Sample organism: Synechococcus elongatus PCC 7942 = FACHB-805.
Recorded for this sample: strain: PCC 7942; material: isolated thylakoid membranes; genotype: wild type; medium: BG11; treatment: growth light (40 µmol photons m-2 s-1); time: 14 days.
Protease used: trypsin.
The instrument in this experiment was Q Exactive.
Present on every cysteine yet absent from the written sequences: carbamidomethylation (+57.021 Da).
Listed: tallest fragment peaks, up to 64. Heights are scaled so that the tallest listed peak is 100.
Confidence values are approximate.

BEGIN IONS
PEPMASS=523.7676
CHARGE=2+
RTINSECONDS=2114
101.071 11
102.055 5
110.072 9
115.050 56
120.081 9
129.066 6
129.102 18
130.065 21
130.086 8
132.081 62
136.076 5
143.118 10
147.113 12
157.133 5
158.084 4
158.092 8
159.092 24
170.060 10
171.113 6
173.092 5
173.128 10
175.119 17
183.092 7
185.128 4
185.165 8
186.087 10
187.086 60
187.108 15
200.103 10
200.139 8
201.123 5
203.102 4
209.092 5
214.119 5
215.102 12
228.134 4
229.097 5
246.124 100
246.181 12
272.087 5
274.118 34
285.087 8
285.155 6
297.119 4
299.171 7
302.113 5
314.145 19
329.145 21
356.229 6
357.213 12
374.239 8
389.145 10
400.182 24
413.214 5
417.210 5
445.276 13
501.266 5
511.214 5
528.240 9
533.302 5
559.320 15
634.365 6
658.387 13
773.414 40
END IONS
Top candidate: SWDVNAQVK
Confidence: 99%
PTMs: none
Calculated mass: 1045.5193 Da
Error: +1.3 ppm
Specificity: one end was not made by the enzyme
Peak annotations: 101.071 (imm Q); 129.102 (y1-18); 130.086 (y1-17); 147.113 (y1); 159.092 (imm W); 246.124 (a2); 246.181 (y2); 274.118 (b2); 285.155 (int(VNA)); 299.171 (int(AQV)); 314.145 (int(NAQ)); 329.145 (int(DVN)); 356.229 (y3-18); 357.213 (y3-17); 374.239 (y3); 389.145 (b3); 400.182 (int(DVNA)); 413.214 (int(VNAQ)); 445.276 (y4); 559.320 (y5); 658.387 (y6); 773.414 (y7)